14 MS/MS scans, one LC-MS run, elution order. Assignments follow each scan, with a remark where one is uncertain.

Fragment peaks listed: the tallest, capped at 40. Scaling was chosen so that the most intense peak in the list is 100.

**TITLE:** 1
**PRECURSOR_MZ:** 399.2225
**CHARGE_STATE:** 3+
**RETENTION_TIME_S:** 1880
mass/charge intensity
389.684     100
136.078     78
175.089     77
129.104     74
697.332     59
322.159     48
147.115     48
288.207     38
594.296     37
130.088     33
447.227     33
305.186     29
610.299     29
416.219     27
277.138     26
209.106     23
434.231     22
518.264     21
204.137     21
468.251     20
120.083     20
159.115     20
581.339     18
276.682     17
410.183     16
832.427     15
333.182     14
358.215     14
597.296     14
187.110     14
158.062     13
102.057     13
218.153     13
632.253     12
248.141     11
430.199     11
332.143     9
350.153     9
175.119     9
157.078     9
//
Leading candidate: QIKDIYETGK at M+1 [secure, 99%]
Elemental formula: C53H87N13O18
Calculated mass: 1193.6292 Da
Fragment ions: y1 +K (147.115), y2 +G (204.137), y3 +T (305.186), y4 +E (434.231), y5 +Y (597.296), y1-H2O (129.104), y1-NH3 (130.088), y2-NH3 (187.110), y4-H2O (416.219), y4-NH3^2 (209.106), b4-NH3 (468.251), b5-NH3 (581.339), E immonium (102.057), Y immonium (136.078)

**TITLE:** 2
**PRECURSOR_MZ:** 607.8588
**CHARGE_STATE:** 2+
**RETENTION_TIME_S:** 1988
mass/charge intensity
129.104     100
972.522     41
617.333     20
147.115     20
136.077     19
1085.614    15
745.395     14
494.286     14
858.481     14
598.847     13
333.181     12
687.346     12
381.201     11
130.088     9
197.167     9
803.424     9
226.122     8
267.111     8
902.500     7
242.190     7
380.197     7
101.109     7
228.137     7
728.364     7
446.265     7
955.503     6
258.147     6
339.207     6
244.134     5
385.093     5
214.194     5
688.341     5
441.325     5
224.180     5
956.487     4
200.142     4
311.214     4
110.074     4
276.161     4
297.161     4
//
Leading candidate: KINLQGNIGEK at M+1 [secure, 99%]
Elemental formula: C52H92N16O17
Calculated mass: 1212.6826 Da
Fragment ions: y1 +K (147.115), y2 +E (276.161), y3 +G (333.181), y4 +I (446.265), y6 +GN (617.333), y7 +Q (745.395), y8 +L (858.481), y9 +N (972.522), y10 +I (1085.614), b2 +KI (242.190), y1-H2O (129.104), y1-NH3 (130.088), y2-H2O (258.147), y7-NH3 (728.364), y9-NH3 (955.503), b2-H2O (224.180), b3-NH3 (339.207), a1 (101.109), a2 (214.194), precursor-NH3^2 (598.847), internal-IN-CO (200.142), internal-IN (228.137)

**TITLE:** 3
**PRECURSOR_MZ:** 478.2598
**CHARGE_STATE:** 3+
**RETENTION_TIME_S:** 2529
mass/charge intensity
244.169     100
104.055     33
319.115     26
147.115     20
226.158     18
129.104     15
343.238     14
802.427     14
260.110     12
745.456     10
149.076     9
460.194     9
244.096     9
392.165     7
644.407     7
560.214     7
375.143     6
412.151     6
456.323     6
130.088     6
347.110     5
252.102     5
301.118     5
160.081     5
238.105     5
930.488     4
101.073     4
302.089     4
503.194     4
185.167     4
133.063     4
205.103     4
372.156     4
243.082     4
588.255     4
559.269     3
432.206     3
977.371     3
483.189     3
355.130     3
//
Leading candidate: KDIDSAVIATDAGR at M+1 [uncertain, 45%]
Fragment ions: y8 (802.427), b5 (559.269)

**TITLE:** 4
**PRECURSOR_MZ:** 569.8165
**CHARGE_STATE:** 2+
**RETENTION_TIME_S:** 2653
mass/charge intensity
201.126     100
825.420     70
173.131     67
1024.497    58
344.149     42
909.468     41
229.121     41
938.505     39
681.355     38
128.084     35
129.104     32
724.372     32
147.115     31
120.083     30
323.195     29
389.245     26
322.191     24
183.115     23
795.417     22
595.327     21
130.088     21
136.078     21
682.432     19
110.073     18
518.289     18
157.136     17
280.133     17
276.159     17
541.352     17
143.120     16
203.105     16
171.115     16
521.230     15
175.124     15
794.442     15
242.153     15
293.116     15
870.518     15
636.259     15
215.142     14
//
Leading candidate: SLITESVYAR [probable, 90%]
Elemental formula: C50H83N13O17
Calculated mass: 1137.6030 Da
Fragment ions: y1 +R (175.124), y5 (595.327), y6 +E (724.372), y7 +T (825.420), y8 +I (938.505), b2 +SL (201.126), b2-H2O (183.115), a2 (173.131), Y immonium (136.078)

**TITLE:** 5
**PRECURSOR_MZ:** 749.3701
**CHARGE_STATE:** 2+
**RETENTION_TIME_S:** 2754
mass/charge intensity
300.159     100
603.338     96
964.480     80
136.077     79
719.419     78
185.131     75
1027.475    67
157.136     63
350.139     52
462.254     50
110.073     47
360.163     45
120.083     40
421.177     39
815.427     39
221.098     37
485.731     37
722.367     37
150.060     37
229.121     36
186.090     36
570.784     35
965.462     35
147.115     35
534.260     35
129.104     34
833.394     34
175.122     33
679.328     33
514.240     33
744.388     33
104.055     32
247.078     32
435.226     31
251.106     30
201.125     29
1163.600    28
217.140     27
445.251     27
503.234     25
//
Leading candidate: LADYAPLHNPANAM [secure, 99%]
Elemental formula: C66H100N18O20S
Calculated mass: 1496.7082 Da
Fragment ions: y1 +M (150.060), y2 +A (221.098), y5 +PAN (503.234), y9 (964.480), b2 +LA (185.131), b3 +D (300.159), b5 +YA (534.260), b11 (1163.600), a2 (157.136), internal-ADY (350.139), internal-ADYA (421.177), internal-YAPL (445.251), internal-PLHN (462.254), M immonium (104.055), H immonium (110.073), Y immonium (136.077)

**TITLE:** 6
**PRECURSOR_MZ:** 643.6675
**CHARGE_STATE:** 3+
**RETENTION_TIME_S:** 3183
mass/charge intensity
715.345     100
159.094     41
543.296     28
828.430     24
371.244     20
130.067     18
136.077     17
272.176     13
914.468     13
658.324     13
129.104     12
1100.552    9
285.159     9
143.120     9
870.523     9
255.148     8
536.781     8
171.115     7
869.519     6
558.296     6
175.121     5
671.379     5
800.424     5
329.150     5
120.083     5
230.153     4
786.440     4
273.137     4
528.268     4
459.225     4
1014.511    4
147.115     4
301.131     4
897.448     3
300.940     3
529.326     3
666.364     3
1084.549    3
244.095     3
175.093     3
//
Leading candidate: TKNDVLENWLGDGDVPR at M+1 [favoured, 65%]; alternatively TKNDVLENWLGDGN[+0.9840]VPR at M+1 [outside chance, 25%]
Fragment ions for the leading candidate: y1 +R (175.121), y2 +P (272.176), y3 +V (371.244), y5 +GD (543.296), y6 +D (658.324), y7 +G (715.345), y8 +L (828.430), y9 +W (1014.511), b2 +TK (230.153), b4 +ND (459.225), b5 +V (558.296), b6 +L (671.379), b7 +E (800.424), b8 +N (914.468), b9 +W (1100.552), y2-NH3 (255.148), b8-NH3 (897.448), internal-LG-CO (143.120), internal-LG (171.115), internal-EN (244.095), internal-NW-CO (273.137), internal-NW (301.131), internal-NDV (329.150), W immonium (159.094)

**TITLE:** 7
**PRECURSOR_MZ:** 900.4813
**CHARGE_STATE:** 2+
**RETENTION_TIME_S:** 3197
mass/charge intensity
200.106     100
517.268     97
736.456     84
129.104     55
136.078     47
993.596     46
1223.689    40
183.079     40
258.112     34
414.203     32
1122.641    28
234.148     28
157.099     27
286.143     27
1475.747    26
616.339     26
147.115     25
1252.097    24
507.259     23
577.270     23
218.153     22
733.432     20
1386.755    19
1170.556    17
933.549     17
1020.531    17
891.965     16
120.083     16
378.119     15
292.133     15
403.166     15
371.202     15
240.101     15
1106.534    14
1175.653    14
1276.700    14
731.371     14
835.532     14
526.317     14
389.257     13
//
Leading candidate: [+43.0058]-IEQYTEGTVPLHTLR [probable, 85%]
Elemental formula: C79H126N22O26
Calculated mass: 1798.9214 Da
Fragment ions: y3 +TLR (389.257), y4 +H (526.317), y6 +PL (736.456), y7 +V (835.532), y9 +GT (993.596), y10 +E (1122.641), y11 +T (1223.689), y12 +Y (1386.755), b1 +[+43.0058]-I (157.099), b2 +E (286.143), b3 +Q (414.203), b4 +Y (577.270), a1 (129.104), precursor-NH3^2 (891.965), internal-EQ-H2O (240.101), internal-EQ (258.112), internal-QY (292.133), Y immonium (136.078)

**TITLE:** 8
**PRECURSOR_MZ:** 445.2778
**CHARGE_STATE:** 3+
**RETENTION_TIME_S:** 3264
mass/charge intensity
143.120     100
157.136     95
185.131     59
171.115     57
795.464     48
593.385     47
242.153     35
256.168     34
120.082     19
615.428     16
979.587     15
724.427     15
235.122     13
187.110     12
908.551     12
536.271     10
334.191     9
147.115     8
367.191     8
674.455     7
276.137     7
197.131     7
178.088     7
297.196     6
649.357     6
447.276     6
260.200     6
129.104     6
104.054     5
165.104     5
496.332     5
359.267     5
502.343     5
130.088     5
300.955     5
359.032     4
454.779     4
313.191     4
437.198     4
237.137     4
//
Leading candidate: GLAIAIAMPHVIK [secure, 99%]
Elemental formula: C62H108N16O14S
Calculated mass: 1332.7952 Da
Fragment ions: y1 +K (147.115), y2 +I (260.200), y3 +V (359.267), y4 +H (496.332), y5 +P (593.385), y5^2 (297.196), y6 +M (724.427), y7 +A (795.464), y8 +I (908.551), y8^2 (454.779), y9 +A (979.587), b2 +GL (171.115), b3 +A (242.153), y1-H2O (129.104), y1-NH3 (130.088), a2 (143.120), internal-LA-CO (157.136), internal-LA (185.131), internal-PH (235.122), internal-HV (237.137), internal-AIA (256.168), internal-PHV (334.191), internal-PHVI (447.276), M immonium (104.054)

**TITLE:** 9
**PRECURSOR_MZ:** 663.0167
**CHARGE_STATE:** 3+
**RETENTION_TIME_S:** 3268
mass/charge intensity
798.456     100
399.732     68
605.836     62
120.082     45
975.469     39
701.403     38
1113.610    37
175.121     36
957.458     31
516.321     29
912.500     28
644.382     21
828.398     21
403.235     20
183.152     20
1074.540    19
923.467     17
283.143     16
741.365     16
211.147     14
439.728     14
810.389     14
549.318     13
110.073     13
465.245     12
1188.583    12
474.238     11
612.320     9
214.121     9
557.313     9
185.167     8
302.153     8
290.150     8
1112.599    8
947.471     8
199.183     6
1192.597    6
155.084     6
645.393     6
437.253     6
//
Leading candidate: IVDHFESFVNPGQLIDR at M+1 [secure, 99%]
Elemental formula: C90H136N24O27
Calculated mass: 1985.0007 Da
Fragment ions: y1 +R (175.121), y2 +D (290.150), y3 +I (403.235), y4 +L (516.321), y5 +Q (644.382), y6 +G (701.403), y7 +P (798.456), y7^2 (399.732), y8 +N (912.500), b5 (612.320), b6 +E (741.365), b7 +S (828.398), b8 +F (975.469), b9 +V (1074.540), b10 +N (1188.583), b7-H2O (810.389), b8-H2O (957.458), a2 (185.167), a8 (947.471), internal-PG (155.084), internal-VN (214.121), internal-PGQ (283.143), H immonium (110.073), F immonium (120.082)

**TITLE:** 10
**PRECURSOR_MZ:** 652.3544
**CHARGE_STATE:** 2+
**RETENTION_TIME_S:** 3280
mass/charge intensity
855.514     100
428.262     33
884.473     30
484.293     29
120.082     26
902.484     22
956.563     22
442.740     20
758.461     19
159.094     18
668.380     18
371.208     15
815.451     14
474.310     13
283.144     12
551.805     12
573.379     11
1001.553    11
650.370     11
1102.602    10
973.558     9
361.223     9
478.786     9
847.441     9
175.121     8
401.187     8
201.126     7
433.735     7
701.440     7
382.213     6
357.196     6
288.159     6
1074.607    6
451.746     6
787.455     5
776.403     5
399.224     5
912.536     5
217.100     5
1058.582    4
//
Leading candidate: IGWVAGWVAESK at M+1 [favoured, 65%]
Fragment ions: y7 (776.403), y8 +A (847.441), b3 +IGW (357.196), W immonium (159.094)

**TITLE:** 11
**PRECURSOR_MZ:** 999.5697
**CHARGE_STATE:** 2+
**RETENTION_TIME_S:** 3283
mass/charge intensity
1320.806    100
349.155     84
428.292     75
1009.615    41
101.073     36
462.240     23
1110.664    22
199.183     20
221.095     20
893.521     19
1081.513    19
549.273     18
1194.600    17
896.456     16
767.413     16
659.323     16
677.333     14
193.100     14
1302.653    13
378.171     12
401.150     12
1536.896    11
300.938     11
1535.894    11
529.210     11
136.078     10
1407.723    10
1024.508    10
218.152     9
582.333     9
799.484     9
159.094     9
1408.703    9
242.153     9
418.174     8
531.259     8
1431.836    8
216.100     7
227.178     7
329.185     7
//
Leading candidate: GYQLSQPITPISNGIPLAK at M+1 [secure, 99%]
Elemental formula: C91H149N23O27
Calculated mass: 1996.0993 Da
Fragment ions: y2 +AK (218.152), y4 +PL (428.292), y8 (799.484), y10 +PI (1009.615), y11 +T (1110.664), y13 +PI (1320.806), y15 +SQ (1535.894), b2 +GY (221.095), b3 +Q (349.155), b4 +L (462.240), b5 +S (549.273), b6 +Q (677.333), y14-NH3 (1431.836), b5-H2O (531.259), b6-H2O (659.323), a2 (193.100), internal-SQ (216.100), internal-QL (242.153), internal-QLS (329.185), internal-PISNGI (582.333), Q immonium (101.073), Y immonium (136.078), y15 iso1 (1536.896)

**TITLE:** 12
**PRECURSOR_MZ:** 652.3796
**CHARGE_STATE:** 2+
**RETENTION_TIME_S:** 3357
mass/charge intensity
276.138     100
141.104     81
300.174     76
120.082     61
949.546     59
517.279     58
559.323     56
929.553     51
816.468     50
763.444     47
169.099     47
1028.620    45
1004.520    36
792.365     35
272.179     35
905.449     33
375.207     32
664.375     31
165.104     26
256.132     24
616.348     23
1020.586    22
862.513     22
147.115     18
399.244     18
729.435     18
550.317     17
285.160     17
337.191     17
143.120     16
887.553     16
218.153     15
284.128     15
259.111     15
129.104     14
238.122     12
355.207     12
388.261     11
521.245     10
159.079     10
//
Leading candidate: FQVLSLVPGTSR [secure, 99%]
Elemental formula: C59H98N16O17
Calculated mass: 1302.7296 Da
Fragment ions: y5 (517.279), y6 +V (616.348), y7 +L (729.435), y8 +S (816.468), y9 +L (929.553), y10 +V (1028.620), b2 +FQ (276.138), b3 +V (375.207), b2-NH3 (259.111), internal-PGT-H2O (238.122), internal-PGT (256.132), F immonium (120.082)

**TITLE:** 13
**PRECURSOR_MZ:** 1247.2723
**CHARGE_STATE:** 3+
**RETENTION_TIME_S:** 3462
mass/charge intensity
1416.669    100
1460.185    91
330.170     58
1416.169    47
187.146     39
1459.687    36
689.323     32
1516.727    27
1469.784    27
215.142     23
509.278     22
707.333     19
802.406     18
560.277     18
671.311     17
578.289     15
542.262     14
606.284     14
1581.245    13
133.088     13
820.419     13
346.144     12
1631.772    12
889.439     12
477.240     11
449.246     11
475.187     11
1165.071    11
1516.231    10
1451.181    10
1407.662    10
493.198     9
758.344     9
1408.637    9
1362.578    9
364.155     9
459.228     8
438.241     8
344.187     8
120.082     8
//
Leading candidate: TLDFTELSPNEYTEFESQ[+0.9840]HPLGTYTQSIAQYK at M+1 [favoured, 80%]
Fragment ions: y3 +QYK (438.241), y4 +A (509.278), y13 (1469.784), y20^2 (1165.071), y24^2 (1416.669), y25^2 +S (1460.185), y26^2 +L (1516.727), y27^2 +E (1581.245), y28^2 +T (1631.772), b2 +TL (215.142), b3 +D (330.170), b4 +F (477.240), b5 +T (578.289), b6 +E (707.333), b7 +L (820.419), y24-H2O^2 (1407.662), y25-H2O^2 (1451.181), b4-H2O (459.228), b5-H2O (560.277), b6-H2O (689.323), b7-H2O (802.406), b8-H2O (889.439), a2 (187.146), a4 (449.246), internal-TEL (344.187), internal-DFT-H2O (346.144), internal-DFT (364.155), internal-DFTE (493.198), F immonium (120.082)

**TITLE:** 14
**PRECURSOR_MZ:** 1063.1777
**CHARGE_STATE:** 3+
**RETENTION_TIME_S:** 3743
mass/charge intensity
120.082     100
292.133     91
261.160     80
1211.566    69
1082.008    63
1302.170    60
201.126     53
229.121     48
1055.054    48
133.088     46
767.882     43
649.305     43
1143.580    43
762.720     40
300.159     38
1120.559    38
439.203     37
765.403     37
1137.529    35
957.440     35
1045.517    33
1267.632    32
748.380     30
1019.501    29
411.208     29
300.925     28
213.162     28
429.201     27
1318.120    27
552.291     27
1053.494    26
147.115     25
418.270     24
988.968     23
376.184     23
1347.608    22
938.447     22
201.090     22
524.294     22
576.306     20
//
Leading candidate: SGFFLNVMQGGLSDSAIDNYLHDESIDNK at M+1 [probable, 90%]
Elemental formula: C138H208N36O49S
Calculated mass: 3185.4612 Da
Fragment ions: y1 +K (147.115), y2 +N (261.160), y3 +D (376.184), y5 +SI (576.306), y8 +HDE (957.440), y19^2 (1053.494), y20^2 +G (1082.008), y22^2 +MQ (1211.566), y24^2 +NV (1318.120), b3 +SGF (292.133), b4 +F (439.203), b5 +L (552.291), b7 +NV (765.403), y21-NH3^2 (1137.529), b6-NH3 (649.305), b7-NH3 (748.380), a4 (411.208), a5 (524.294), internal-LS (201.126), internal-ID (229.121), internal-AID (300.159), F immonium (120.082)

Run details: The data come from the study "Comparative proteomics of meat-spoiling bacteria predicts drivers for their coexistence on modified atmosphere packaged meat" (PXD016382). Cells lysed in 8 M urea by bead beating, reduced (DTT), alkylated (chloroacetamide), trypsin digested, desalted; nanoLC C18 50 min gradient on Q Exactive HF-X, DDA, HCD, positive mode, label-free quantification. Sample details: material: bacterial cells; medium: meat simulation medium; time: exponential growth phase. Peptides were generated by digestion with trypsin. Mass spectrometer: Q Exactive HF-X. Fragmentation method: HCD.